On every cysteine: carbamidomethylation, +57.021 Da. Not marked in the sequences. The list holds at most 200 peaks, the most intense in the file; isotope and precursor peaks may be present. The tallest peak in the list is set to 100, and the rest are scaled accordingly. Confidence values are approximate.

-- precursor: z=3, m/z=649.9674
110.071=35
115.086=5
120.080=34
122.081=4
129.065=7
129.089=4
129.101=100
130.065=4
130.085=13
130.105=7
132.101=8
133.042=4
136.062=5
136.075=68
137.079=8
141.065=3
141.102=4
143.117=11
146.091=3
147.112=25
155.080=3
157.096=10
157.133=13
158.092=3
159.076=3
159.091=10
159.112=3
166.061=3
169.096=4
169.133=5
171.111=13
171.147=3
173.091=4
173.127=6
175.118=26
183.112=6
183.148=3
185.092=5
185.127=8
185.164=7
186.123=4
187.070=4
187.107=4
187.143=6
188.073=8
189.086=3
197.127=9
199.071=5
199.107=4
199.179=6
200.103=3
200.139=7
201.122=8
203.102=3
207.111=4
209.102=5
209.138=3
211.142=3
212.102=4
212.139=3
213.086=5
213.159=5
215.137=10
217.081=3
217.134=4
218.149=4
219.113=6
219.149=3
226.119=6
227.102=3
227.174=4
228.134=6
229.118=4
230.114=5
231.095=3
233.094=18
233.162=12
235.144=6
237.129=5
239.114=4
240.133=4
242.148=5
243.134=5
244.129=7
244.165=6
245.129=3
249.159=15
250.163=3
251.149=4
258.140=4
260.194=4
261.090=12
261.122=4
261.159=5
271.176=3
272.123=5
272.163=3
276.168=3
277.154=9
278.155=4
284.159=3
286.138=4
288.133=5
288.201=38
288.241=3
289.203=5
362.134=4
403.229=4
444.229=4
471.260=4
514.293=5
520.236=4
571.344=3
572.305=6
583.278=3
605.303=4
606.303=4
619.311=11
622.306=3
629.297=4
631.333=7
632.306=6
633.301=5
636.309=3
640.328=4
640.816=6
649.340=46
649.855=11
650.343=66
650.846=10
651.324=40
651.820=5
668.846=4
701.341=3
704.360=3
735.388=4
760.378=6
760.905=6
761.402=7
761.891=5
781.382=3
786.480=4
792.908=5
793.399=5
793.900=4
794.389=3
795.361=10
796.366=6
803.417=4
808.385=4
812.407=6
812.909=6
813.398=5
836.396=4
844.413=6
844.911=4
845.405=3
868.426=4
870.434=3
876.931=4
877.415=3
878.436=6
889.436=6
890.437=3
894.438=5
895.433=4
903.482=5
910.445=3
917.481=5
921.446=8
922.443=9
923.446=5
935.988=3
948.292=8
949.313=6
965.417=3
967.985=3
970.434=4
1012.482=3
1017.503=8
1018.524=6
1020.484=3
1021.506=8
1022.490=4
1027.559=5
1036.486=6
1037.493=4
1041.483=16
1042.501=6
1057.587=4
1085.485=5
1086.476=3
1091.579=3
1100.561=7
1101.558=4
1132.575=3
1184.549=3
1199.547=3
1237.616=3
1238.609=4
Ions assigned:
110.071,Imm-H
158.092,y1-NH3
159.091,Imm-W
175.118,y1
233.094,a2
243.134,y4-NH3++
261.090,b2
271.176,y2-NH3
288.201,y2
289.203,y2 M+1
362.134,b3
403.229,y3
631.333,y5
760.378,y6
812.407,y13-CH4SO++
812.909,y13-CH4SO++ M+1
844.413,y13++
844.911,y13++ M+1
889.436,y7
890.437,y7 M+1
1017.503,y8
1041.483,b8-H2O
1237.616,y10-CH4SO
1238.609,y10-CH4SO M+1
Possible peptides:
1. METWVHM(+15.99)KEEEVDLR (prob. 95%)
Molecular formula: C83H130N22O28S2; Calculated monoisotopic mass: 1946.8866 Da; Bond coverage: 9 of 14; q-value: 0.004; Precursor neutral mass: 1946.880 Da; Stretches of unproven order: M1-E2, W4-M7, E11-V12

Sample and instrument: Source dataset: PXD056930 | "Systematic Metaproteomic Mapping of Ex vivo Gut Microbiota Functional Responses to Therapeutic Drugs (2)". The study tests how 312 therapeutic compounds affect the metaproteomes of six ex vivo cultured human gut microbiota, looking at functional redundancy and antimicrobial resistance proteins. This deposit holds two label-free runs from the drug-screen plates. Conditions of this sample: organism: human gut metagenome; material: feces (ex vivo cultured gut microbiota). The digesting enzyme was trypsin. Instrument: Orbitrap Exploris 480; fragmentation: HCD.